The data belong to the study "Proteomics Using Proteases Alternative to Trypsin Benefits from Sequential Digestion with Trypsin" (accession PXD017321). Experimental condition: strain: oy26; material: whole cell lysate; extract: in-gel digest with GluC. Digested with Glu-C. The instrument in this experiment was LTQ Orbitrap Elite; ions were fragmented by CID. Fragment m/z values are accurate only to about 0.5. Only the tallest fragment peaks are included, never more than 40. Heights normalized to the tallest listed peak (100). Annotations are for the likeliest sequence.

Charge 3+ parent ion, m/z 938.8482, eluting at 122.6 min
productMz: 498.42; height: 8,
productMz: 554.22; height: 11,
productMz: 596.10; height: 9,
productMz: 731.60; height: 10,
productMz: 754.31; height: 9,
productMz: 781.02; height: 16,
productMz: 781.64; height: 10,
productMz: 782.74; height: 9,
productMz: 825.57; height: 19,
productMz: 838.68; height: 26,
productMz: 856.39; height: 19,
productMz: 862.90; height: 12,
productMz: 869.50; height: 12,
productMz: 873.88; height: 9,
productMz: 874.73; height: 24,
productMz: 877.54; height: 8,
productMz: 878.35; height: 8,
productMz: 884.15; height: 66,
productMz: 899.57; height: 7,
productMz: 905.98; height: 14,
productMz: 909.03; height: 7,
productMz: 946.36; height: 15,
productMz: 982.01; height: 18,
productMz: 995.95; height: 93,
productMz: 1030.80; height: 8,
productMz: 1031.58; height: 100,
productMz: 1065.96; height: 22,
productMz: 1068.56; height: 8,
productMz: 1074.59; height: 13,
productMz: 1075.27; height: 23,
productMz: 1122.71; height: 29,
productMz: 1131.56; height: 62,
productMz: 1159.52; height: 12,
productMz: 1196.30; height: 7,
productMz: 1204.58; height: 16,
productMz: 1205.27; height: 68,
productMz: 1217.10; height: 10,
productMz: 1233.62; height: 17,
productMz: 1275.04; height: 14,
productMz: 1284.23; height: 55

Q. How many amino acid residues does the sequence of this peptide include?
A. Peptide length = 28 residues.

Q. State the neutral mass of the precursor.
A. The m/z less the proton mass (1.00728), all multiplied by 3, is 2813.523 Da.

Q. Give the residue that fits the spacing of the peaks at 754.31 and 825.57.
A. The difference is 71.26, which corresponds to alanine (A), residue mass 71.04.

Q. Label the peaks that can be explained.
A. 554.22 is y_5 | 754.31 is y_7 +SL | 825.57 is y_8 +A | 1068.56 is y_11 +SGV | 1159.52 is y_23++ | 1217.10 is y_24++ +D | 498.42 is b_5 | 596.10 is b_11++ | 731.60 is b_14++ +TGL | 781.02 is b_15++ +V | 838.68 is b_16++ +D | 873.88 is b_17++ +A | 946.36 is b_19++ +SG | 995.95 is b_20++ +V | 1031.58 is b_21++ +A | 1074.59 is b_22++ +S | 1131.56 is b_23++ +L | 1204.58 is b_24++ +M[Oxidation] | 1233.62 is b_25++ +G | 856.39 is b_26+++ +T

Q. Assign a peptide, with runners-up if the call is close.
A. IGVLDPLKVVRTGLVDASGVASLM[Oxidation]GTTE (99%)

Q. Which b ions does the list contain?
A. b5, b11, b14, b15, b16, b17, b19, b20, b21, b22, b23, b24, b25 and b26.

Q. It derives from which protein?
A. Heat shock protein 60, mitochondrial (hsp60, Q09864), residues 526 to 553.

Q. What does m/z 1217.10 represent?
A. The ion observed at m/z 1217.10 is y_24++. It represents the last 24 residues (DPLKVVRTGLVDASGVASLMGTTE), charge 2+.